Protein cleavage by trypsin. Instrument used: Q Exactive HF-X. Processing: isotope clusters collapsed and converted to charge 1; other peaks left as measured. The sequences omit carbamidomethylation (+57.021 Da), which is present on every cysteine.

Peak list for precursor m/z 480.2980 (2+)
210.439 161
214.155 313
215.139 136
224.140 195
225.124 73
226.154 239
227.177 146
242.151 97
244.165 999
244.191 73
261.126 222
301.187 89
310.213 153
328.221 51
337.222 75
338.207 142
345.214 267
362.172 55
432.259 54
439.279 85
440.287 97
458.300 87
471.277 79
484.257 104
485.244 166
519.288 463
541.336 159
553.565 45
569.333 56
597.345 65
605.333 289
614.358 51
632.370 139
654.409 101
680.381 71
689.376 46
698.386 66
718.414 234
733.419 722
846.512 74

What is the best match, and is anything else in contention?
ILTISAVSR (firm)

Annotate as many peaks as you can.
432.26: y4 | 519.29: y5 | 632.37: y6 | 733.42: y7 | 846.51: y8 | 227.18: b2 | 328.22: b3 | 614.36: y6-H2O | 310.21: b3-H2O

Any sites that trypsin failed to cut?
Missed cleavages: none.

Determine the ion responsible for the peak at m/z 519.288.
At m/z 519.288: y5, corresponding to the last 5 residues (SAVSR), charge 1+.

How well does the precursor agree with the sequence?
The m/z should be 480.2978 in theory, so the error is +0.3 ppm.